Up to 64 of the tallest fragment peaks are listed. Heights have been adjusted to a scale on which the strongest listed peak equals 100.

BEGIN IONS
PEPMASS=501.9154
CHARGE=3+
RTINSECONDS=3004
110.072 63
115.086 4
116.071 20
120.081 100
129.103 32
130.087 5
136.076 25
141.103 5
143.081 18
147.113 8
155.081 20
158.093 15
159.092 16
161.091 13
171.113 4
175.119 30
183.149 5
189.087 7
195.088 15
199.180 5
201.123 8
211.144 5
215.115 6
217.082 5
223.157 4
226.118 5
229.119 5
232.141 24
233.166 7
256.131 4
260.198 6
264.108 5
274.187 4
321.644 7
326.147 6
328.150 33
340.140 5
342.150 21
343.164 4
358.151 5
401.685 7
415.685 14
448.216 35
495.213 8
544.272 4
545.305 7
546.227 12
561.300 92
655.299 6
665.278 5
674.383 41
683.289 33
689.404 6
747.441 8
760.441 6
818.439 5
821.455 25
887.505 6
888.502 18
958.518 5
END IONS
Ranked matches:
1. STHGYHFILSEGR: 0.99
Formula: C67H98N20O20; Mass error: -1.5 ppm; Share of listed intensity explained: 68%; Backbone bonds with an ion: 9 of 12; From protein: Peptidyl-prolyl cis-trans isomerase (LOC101255071, A0A3Q7J7T9); Protein positions: 164-176; Residues whose order the peaks leave open: S1-T2, G4-Y5, S10-E11
Interpreted peaks:
110.07 H immonium
120.08 F immonium
136.08 Y immonium
158.09 y1-17
161.09 a2
175.12 y1
189.09 b2
195.09 internal-HG
201.12 internal-LS
215.12 y2-17
217.08 internal-SE
232.14 y2
326.15 b3
342.15 b6(2+)
358.15 internal-HGY
415.69 b7(2+)
448.22 y4
495.21 internal-HGYH
544.27 y5-17
546.23 b5
561.30 y5
655.30 a6
665.28 b6-18
674.38 y6
683.29 b6
821.46 y7
958.52 y8

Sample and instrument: Species: Solanum lycopersicum. Digestion: trypsin. The mass spectrometer was Q Exactive.